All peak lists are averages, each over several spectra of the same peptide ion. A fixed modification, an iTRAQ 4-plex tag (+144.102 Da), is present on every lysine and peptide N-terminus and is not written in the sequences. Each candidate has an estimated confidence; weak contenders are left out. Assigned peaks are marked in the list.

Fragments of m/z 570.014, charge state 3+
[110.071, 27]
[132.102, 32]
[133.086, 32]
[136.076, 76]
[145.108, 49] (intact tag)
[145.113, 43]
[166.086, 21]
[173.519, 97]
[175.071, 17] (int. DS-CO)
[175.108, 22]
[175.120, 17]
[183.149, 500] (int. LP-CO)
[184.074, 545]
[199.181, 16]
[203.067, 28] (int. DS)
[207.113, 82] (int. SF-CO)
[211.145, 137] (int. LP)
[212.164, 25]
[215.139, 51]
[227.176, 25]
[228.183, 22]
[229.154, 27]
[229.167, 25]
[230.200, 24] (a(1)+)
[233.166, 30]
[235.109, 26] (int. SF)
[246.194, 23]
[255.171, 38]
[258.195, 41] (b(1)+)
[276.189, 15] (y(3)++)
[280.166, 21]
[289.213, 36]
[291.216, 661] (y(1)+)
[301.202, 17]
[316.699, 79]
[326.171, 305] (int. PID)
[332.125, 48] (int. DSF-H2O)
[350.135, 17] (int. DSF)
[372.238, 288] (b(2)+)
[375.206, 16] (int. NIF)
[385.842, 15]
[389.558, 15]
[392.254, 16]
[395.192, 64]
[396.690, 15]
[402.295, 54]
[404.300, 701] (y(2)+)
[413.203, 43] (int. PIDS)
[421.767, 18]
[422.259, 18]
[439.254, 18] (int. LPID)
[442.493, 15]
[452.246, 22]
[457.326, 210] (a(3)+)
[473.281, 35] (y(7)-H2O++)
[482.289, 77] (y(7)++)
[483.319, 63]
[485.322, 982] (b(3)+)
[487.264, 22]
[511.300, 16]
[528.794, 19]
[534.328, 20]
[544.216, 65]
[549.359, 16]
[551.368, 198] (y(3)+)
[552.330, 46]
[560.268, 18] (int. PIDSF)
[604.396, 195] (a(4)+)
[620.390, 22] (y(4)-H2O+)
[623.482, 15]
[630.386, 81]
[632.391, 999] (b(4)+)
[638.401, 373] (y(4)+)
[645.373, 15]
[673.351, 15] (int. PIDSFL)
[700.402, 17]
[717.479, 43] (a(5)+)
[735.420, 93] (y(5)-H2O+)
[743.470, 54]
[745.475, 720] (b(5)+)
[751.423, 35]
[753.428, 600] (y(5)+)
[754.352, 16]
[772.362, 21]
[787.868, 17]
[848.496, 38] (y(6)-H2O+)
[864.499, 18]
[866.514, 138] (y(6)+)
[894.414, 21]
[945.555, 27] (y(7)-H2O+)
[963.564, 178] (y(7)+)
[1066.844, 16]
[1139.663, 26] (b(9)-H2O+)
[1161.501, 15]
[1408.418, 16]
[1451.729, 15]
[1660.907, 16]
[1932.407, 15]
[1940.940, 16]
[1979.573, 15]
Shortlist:
- INIFLPIDSFLK	99%
Mods: only the fixed ones; Calculated mass: 1707.0215 Da; Explained intensity: 78%; Backbone bonds with an ion: 11 of 11; Order not shown by the fragments: none

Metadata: The sample comes from Plasmodium falciparum. Fragmentation technique: HCD.